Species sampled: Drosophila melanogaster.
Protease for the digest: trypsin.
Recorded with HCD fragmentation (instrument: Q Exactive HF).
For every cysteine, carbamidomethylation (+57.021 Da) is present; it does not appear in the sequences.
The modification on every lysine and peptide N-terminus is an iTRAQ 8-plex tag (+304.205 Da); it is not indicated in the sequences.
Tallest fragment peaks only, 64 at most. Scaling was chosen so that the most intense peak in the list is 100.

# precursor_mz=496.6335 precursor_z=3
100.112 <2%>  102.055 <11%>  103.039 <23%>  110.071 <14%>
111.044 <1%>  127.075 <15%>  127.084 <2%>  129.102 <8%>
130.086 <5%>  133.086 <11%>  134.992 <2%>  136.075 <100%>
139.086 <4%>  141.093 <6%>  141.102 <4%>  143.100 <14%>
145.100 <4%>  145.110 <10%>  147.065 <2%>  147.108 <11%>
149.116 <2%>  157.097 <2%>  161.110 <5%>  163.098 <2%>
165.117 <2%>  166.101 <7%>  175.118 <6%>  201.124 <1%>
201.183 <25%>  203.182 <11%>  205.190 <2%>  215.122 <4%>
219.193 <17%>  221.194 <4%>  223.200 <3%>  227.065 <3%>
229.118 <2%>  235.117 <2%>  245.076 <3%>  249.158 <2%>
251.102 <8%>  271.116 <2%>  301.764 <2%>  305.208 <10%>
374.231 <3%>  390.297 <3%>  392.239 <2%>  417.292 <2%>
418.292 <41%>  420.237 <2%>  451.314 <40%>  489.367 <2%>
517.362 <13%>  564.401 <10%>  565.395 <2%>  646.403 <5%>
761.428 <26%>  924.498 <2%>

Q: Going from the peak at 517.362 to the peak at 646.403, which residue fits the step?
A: A residue mass of 129.043, that of glutamate (E), matches the observed gap of 129.041.

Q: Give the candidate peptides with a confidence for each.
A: LVEDYLK (secure, 99%)

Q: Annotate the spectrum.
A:
| m/z | ion |
|---|---|
| 451.31 | y1 |
| 564.40 | y2 |
| 418.29 | b1 |
| 517.36 | b2 |
| 646.40 | b3 |
| 761.43 | b4 |
| 924.50 | b5 |
| 390.30 | a1 |
| 489.37 | a2 |
| 227.07 | internal-ED-18 |
| 229.12 | internal-VE |
| 245.08 | internal-ED |
| 102.06 | imm(E) |
| 136.08 | imm(Y) |
| 305.21 | whole tag |

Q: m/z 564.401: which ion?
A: The peak at m/z 564.401 belongs to y2, i.e. the last 2 residues (LK), charge 1+.

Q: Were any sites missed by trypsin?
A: No.